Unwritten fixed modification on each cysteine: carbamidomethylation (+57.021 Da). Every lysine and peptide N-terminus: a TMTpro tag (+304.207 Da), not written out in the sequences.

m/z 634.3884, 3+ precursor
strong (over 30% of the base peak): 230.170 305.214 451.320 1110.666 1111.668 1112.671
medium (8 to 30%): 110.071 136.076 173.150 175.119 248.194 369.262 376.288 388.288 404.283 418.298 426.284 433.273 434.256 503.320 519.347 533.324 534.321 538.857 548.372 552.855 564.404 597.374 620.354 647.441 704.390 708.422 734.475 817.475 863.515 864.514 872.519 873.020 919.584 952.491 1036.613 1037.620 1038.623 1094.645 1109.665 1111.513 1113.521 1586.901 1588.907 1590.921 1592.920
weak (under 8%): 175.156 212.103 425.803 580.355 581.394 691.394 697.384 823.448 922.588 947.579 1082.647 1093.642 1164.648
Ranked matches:
* KLVEDQEK (highly likely)
Modifications: only the fixed ones
Error: -0.9 ppm
Explained intensity: 18%
Bond coverage: 6 of 7
Protein match: B-cell receptor-associated protein 29 (BCAP29, Q9UHQ4)
Position in protein: 179-186
Taxon: Homo sapiens
Precursor neutral mass: 1900.143 Da
Peak labels:
ion	m/z
y1 +K	451.320
y3 +QE	708.422
y4 +D	823.448
y5 +E	952.491
y7 +LV	1164.648
b1++ +K	369.262
b2++ +L	425.803
b5++ +VED	597.374
y3-NH3	691.394
cleaved tag	305.214

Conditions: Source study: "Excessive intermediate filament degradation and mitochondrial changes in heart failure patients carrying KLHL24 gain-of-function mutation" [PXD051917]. The sample derives from Homo sapiens. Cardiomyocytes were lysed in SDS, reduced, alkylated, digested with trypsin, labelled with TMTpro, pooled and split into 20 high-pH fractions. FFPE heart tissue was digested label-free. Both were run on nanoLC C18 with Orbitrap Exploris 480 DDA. Protease for the digest: trypsin. The peptide ions were fragmented by HCD; the mass spectrometer was Orbitrap Exploris 480.